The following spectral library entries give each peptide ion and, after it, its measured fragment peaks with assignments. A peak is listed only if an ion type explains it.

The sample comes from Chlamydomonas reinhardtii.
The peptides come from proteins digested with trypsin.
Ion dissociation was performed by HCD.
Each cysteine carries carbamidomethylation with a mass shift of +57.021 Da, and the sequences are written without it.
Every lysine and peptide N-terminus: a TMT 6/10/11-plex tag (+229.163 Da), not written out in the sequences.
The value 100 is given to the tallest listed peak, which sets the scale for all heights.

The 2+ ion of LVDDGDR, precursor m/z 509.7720
112.087	16	Imm-R-NH3
158.092	24	y1-NH3
175.119	100	y1
230.170	55	whole tag
315.258	12	a1
330.140	6	y3-NH3
343.253	26	b1
347.166	68	y3
442.321	14	b2
444.182	6	y4-H2O
445.165	7	y4-NH3
462.193	39	y4
557.348	33	b3
672.375	30	b4
844.423	9	b6
How sure: 0.99

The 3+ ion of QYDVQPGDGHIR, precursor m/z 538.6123
110.071	9	Imm-H
112.087	5	Imm-R-NH3
136.075	9	Imm-Y
155.081	3	internal PG
158.092	3	y1-NH3
175.118	20	y1
195.087	3	internal GH
230.169	21	whole tag
288.201	4	y2
310.113	3	internal DGH
318.662	3	y6-H2O 2+
330.232	5	a1
358.227	16	b1
376.194	4	y7 2+
482.281	33	y4
521.290	9	b2
579.298	3	y5-H2O
580.282	4	y5-NH3
597.307	18	y5
636.316	100	b3
654.329	16	y6
707.389	3	a4
733.369	3	y7-H2O
735.385	15	b4
751.381	30	y7
862.413	3	y8-NH3
863.442	5	b5
How sure: 0.99

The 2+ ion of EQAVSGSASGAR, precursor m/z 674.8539
112.087	22	Imm-R-NH3
158.092	39	y1-NH3
175.118	100	y1
230.169	95	whole tag
286.150	33	y3-NH3
303.176	11	y3
331.216	56	a1
359.211	94	b1
459.273	11	a2
487.270	72	b2
530.311	11	a3
558.306	97	b3
657.374	74	b4
665.847	49	precursor-H2O 2+
692.330	58	y8
744.406	34	b5
791.397	34	y9
801.427	23	b6
862.434	61	y10
870.448	23	b7-H2O
888.458	29	b7
959.495	30	b8
972.480	13	y11-H2O
990.493	87	y11
1046.525	25	b9
1103.548	23	b10
How sure: 0.99